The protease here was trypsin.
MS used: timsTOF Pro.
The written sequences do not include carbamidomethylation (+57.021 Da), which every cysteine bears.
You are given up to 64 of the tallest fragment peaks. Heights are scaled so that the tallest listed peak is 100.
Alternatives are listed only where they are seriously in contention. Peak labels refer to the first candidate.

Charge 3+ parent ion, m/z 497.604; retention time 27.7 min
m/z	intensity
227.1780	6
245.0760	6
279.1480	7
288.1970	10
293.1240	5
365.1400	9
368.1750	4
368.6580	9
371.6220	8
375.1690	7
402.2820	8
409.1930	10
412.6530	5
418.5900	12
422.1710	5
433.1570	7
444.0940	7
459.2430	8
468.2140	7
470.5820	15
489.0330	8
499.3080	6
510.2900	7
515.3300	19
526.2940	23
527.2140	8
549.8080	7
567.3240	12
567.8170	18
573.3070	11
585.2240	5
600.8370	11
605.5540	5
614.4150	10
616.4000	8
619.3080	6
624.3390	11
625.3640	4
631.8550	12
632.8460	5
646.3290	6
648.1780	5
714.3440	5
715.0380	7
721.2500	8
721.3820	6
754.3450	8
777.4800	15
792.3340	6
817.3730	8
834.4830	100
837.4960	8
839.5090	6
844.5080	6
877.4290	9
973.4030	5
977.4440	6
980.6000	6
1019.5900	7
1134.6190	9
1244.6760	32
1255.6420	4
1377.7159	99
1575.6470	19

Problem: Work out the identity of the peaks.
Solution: 515.33 y4, 567.32 y10 2+, 631.86 y11 2+, 714.34 b7, 834.48 y7, 1019.59 y9, 1244.68 y11-H2O, 1377.72 y12

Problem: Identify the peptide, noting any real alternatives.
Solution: IDENGKGYVNIIR 0.99

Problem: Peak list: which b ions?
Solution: b7.

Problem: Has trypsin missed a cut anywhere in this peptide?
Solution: 1 missed: after K6.